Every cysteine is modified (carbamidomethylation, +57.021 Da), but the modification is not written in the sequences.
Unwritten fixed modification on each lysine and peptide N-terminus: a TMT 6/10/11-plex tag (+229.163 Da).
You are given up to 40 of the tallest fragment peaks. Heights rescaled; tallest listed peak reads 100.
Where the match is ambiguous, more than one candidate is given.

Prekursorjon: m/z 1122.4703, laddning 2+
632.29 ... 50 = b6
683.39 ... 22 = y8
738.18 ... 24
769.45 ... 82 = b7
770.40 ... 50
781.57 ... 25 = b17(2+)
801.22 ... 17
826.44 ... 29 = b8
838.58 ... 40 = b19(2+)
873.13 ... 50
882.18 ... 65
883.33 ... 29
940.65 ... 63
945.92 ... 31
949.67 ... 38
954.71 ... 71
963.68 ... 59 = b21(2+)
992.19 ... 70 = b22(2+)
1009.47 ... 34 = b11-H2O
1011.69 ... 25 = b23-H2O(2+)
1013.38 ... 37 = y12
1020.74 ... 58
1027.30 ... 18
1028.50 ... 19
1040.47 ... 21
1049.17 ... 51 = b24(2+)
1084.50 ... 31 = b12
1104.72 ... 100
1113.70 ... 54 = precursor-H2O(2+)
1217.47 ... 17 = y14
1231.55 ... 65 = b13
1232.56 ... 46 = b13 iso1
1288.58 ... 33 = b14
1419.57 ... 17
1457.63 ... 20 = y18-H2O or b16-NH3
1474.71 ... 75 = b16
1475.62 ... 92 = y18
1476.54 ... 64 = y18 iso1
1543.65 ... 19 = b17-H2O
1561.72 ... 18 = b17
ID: GGSGGSHGGGSGFGGESGGSYGGGE
Estimated confidence: 0.99
PTMs: only the fixed ones; Calculated mass: 2242.9314 Da; Precursor mass error: -2.4 ppm; Share of listed intensity explained: 61%; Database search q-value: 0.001; From protein: Keratin, type I cytoskeletal 9 (KRT9, P35527); Measured neutral mass: 2242.926 Da; Order not fixed by the main ion series: G1-S6, G9-S11, G15-E16, S20-Y21

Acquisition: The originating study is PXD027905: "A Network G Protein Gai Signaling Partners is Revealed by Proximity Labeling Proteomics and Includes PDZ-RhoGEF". Organism: Homo sapiens. Digested with trypsin. Peptides were fragmented with CID and the spectra were recorded on Orbitrap Fusion. Fragments were measured at unit resolution, so match them within 0.5 m/z.